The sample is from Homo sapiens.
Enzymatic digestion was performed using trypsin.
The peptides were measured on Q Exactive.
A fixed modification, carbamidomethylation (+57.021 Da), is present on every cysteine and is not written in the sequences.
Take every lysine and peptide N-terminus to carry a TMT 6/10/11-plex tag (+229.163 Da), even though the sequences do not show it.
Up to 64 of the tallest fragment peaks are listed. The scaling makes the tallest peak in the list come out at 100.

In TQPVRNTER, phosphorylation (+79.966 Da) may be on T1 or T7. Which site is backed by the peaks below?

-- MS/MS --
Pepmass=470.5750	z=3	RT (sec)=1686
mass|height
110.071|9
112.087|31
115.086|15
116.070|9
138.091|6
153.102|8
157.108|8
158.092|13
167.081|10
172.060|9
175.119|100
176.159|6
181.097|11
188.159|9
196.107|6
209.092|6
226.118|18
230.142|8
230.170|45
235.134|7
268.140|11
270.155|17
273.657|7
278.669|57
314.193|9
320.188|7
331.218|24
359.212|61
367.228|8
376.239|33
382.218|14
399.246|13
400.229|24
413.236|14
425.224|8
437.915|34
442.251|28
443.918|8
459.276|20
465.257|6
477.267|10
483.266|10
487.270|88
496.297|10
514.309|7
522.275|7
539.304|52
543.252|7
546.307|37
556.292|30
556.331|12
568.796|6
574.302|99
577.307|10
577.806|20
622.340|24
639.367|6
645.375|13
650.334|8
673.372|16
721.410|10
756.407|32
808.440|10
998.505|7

Modification site T7, peptide TQPVRNT(ph)ER. Ion(s) b(1) at 331.218, b(2) at 459.276 and b(3) at 556.331: match for T7, no match for T1.

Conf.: confident, 98%
Ions assigned:
imm(R-NH3) 112.087
y(1)-H2O 157.108
y(1)-NH3 158.092
y(1) 175.119
tag ion 230.170
b(1) 331.218
precursor-H3PO4(3+) 437.915
b(2)-NH3 442.251
b(2) 459.276
b(3)-NH3 539.304
b(3) 556.331
y(6)-H3PO4 756.407